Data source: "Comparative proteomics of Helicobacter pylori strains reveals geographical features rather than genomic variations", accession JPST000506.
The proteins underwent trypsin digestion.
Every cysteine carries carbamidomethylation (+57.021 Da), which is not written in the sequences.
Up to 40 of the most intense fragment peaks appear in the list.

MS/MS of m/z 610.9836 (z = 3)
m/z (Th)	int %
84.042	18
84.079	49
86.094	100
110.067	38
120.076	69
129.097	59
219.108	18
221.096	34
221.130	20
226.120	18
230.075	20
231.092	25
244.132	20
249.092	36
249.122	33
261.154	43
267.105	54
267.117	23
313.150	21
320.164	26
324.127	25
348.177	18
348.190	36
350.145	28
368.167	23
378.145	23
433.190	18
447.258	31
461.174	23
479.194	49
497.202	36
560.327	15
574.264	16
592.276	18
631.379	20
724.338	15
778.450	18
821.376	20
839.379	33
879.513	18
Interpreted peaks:
261.154 y2
348.190 y3
447.258 y4
560.327 y5
631.379 y6
778.450 y7
879.513 y8
267.105 b2
368.167 b3
497.202 b4
724.338 b6
839.379 b7
244.132 y2-NH3
249.092 b2-H2O
350.145 b3-H2O
479.194 b4-H2O
592.276 b5-H2O
821.376 b7-H2O
221.130 int. TF-CO
230.075 int. ND
249.122 int. TF
320.164 int. TFA
84.042 immonium E-H2O
84.079 immonium K-NH3
86.094 immonium L/I
ID: EHTEINDLTFAIVSNK, probability 99%
Mods: none
Chemical formula: C80H127N21O28
Mass error: +7.1 ppm
Neutral mass: 1829.929 Da
Stretches of unproven order: E1-H2, I5-N6, N15-K16